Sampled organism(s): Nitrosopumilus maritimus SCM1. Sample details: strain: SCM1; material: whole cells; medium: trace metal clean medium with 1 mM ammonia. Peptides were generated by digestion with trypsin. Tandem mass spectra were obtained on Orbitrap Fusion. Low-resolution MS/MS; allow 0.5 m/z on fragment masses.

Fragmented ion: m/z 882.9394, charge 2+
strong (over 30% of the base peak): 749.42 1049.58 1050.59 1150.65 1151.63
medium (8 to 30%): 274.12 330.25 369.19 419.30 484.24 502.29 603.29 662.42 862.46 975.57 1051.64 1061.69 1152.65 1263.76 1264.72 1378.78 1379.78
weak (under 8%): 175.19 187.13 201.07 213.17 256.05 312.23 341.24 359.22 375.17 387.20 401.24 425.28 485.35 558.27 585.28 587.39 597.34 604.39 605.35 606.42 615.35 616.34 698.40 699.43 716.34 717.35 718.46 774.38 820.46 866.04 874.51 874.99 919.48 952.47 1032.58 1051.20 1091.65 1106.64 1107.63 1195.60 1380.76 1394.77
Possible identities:
1. GDTIDITPAYSEDLVR (98%)
Molecular formula: C76H121N19O29
Monoisotopic mass: 1763.8578 Da
Precursor mass error: +3.7 ppm
Matched intensity: 55%
Protein: UvrABC system protein B (uvrB, A9A4M3)
Position in protein: 198-213
Species: Nitrosopumilus maritimus
Measured neutral mass: 1763.864 Da
What each peak is: 175.19 [y1]; 718.46 [y6]; 952.47 [y8]; 1049.58 [y9]; 1150.65 [y10]; 1263.76 [y11]; 1378.78 [y12]; 615.35 [b6]; 716.34 [b7]; 1032.58 [y9-NH3]; 369.19 [b4-H2O]; 484.24 [b5-H2O]; 597.34 [b6-H2O]; 698.40 [b7-H2O]; 359.22 [a4]; 587.39 [a6]; 1106.64 [a11]; 274.12 [b3 or y2]; 502.29 [b5 or y4]; 699.43 [b7-H2O 13C]; 1050.59 [y9 13C]; 1151.63 [y10 13C]